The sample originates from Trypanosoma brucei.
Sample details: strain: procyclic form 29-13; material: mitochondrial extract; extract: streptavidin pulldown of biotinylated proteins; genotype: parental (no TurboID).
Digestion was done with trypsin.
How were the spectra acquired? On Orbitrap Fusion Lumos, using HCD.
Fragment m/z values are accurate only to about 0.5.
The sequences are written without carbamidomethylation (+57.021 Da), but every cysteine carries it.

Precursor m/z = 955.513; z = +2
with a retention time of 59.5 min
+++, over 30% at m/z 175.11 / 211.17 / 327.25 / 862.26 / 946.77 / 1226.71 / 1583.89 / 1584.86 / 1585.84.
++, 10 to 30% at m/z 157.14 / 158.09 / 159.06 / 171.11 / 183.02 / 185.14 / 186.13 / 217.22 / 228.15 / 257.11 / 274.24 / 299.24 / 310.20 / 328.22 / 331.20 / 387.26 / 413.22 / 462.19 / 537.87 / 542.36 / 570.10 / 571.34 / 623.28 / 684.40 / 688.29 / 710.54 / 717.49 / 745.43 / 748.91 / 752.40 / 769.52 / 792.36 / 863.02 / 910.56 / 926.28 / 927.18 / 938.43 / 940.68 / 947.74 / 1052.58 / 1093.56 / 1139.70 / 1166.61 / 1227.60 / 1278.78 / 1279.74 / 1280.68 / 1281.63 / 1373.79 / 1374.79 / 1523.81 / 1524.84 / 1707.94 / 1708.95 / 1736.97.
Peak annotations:
  157.14 y1-H2O
  158.09 y1-NH3
  171.11 b2
  175.11 y1
  274.24 y2
  299.24 a3
  310.20 b3-NH3
  327.25 b3
  387.26 y3
  684.40 b6
  688.29 y6
  745.43 y7
  946.77 p-H2O++
  1052.58 y9
  1139.70 y10
  1226.71 y11
  1227.60 y11 M+1
  1279.74 b12
  1280.68 b12 M+1
  1373.79 y12
  1374.79 y12 M+1
  1523.81 b14
  1524.84 b14 M+1
  1583.89 y14
  1584.86 y14 M+1
  1707.94 a16
Putative IDs:
1. VARPIFSSCFGGPFLVR 99%
PTMs: only the fixed ones
Chemical formula: C89H136N24O21S
Calculated mass: 1909.0033 Da
Matched intensity: 56%
Cleavages seen: 12 of 16
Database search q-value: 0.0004
Protein: Phosphoenolpyruvate carboxykinase (ATP), glycosomal (P13735)
Protein positions: 374-390
Residues the ladder does not order: V1-A2, P4-I5, C9-F10, P13-F14